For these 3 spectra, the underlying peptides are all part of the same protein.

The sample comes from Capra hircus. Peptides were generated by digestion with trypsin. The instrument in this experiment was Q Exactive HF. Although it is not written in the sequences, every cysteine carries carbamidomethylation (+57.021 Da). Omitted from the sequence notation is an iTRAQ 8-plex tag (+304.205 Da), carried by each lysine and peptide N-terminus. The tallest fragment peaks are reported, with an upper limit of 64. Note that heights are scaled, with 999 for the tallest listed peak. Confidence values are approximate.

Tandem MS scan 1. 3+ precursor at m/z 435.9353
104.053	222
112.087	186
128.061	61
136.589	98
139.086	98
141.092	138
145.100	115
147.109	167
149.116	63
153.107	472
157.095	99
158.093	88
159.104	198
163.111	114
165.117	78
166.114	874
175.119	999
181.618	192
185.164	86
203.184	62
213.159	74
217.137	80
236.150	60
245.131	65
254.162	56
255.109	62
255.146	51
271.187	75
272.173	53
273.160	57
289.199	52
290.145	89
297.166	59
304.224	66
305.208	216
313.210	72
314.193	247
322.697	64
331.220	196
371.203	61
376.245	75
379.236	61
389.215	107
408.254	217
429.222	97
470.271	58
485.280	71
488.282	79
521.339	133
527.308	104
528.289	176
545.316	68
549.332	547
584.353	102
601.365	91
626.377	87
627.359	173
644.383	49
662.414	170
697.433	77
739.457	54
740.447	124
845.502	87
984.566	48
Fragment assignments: 104.053 Imm-M, 112.087 Imm-R-17, 158.093 y1-17, 166.114 y2^2, 175.119 y1, 185.164 LV-28 internal, 213.159 LV internal, 273.160 y4^2, 313.210 y2-18, 314.193 y2-17, 322.697 y5^2, 331.220 y2, 371.203 VDR internal, 379.236 y6^2, 408.254 a1, 429.222 y3-17, 470.271 VVDR internal, 521.339 a2, 527.308 y4-18, 528.289 y4-17, 545.316 y4, 549.332 b2, 626.377 y5-18, 627.359 y5-17, 644.383 y5, 662.414 b3, 739.457 y6-18, 740.447 y6-17
Possible peptides:
- MILVVDRR (99%)

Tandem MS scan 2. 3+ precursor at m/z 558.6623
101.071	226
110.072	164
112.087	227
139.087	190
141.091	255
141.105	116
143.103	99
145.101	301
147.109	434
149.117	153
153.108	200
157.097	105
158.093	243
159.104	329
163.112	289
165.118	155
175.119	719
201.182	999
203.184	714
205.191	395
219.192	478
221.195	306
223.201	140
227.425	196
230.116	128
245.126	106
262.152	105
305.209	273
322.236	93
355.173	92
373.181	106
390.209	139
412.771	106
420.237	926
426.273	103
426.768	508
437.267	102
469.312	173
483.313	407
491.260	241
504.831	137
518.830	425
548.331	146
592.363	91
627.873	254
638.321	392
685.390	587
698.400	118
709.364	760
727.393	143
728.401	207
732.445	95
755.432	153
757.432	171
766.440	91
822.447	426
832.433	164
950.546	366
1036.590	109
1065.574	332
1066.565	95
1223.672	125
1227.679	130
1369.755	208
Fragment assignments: 101.071 Imm-Q, 112.087 Imm-R-17, 158.093 y1-17, 175.119 y1, 245.126 y2-17, 262.152 y2, 305.209 cleaved tag, 373.181 y3-17, 390.209 y3, 420.237 b1, 426.768 b2^2, 483.313 b3^2, 491.260 y4, 518.830 b4^2, 592.363 b5^2, 627.873 y8^2, 638.321 y5, 698.400 b7-17^2, 709.364 y6, 822.447 y7
Possible peptides:
- DKLAFTQSR (99%)

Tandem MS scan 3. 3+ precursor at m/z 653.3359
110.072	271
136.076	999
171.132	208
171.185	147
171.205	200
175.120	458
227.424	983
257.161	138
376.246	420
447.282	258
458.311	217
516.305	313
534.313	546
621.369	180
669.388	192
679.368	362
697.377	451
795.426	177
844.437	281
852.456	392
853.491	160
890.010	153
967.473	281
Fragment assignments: 136.076 Imm-Y, 175.120 y1, 257.161 y2-17, 376.246 b1, 447.282 b2, 458.311 y4, 516.305 b3-18, 534.313 b3, 621.369 y5, 679.368 b4-18, 697.377 b4, 795.426 y7, 844.437 b5, 852.456 y8, 967.473 y9
Possible peptides:
- AASYFFDGSSYAIVR (99%)

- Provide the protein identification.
  Laminin subunit alpha-4 (LAMA4, A0A452FAG1).